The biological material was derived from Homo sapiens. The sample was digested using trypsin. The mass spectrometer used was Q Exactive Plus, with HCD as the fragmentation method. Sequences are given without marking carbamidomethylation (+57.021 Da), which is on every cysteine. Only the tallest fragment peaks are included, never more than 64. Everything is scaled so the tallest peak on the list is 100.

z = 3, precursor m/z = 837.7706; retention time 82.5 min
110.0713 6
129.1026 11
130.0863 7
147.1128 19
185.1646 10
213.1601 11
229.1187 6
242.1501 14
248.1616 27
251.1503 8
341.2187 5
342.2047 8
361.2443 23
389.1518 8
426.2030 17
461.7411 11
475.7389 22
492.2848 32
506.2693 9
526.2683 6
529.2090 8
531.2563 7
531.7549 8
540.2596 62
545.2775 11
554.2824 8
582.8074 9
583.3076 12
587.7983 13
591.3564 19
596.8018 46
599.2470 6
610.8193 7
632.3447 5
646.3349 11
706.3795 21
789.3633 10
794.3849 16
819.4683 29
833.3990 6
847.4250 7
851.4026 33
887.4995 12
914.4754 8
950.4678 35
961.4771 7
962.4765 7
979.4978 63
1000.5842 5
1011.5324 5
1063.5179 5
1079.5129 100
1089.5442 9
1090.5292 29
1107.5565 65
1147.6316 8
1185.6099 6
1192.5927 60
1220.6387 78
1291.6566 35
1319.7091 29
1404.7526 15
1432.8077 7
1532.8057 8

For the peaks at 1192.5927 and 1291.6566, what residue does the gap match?
Gap of 99.0639 observed, consistent with residue mass 99.0684 for valine (V).

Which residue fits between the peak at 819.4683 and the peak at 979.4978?
Gap of 160.0295 observed, consistent with residue mass 160.0306 for cysteine (C) with carbamidomethylation.

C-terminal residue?
Lysine [K].

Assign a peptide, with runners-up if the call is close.
LHAGATNEGVEIVLQCLDVMLTK [99%]

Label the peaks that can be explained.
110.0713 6 imm H
129.1026 11 y1-H2O
130.0863 7 y1-NH3
147.1128 19 y1
185.1646 10 internal IV-CO
213.1601 11 internal IV
229.1187 6 internal VE
242.1501 14 internal LQ
248.1616 27 y2
251.1503 8 b2
341.2187 5 internal VLQ
342.2047 8 internal VEI
361.2443 23 y3
389.1518 8 internal CLD
426.2030 17 b9++
461.7411 11 none
475.7389 22 b10++
492.2848 32 y4
506.2693 9 none
526.2683 6 none
529.2090 8 none
531.2563 7 b11-H2O++
531.7549 8 b11-H2O++ isotope
540.2596 62 b11++
545.2775 11 y9-H2O++
554.2824 8 y9++
582.8074 9 none
583.3076 12 none
587.7983 13 b12-H2O++
591.3564 19 y5
596.8018 46 b12++
599.2470 6 none
610.8193 7 y10++
632.3447 5 none
646.3349 11 b13++
706.3795 21 y6
789.3633 10 none
794.3849 16 b8
819.4683 29 y7
833.3990 6 b9-H2O
847.4250 7 none
851.4026 33 b9
887.4995 12 none
914.4754 8 none
950.4678 35 b10
961.4771 7 y8-H2O
962.4765 7 y8-NH3
979.4978 63 y8
1000.5842 5 none
1011.5324 5 none
1063.5179 5 none
1079.5129 100 b11
1089.5442 9 y9-H2O
1090.5292 29 y9-NH3
1107.5565 65 y9
1147.6316 8 none
1185.6099 6 none
1192.5927 60 b12
1220.6387 78 y10
1291.6566 35 b13
1319.7091 29 y11
1404.7526 15 b14
1432.8077 7 y12
1532.8057 8 b15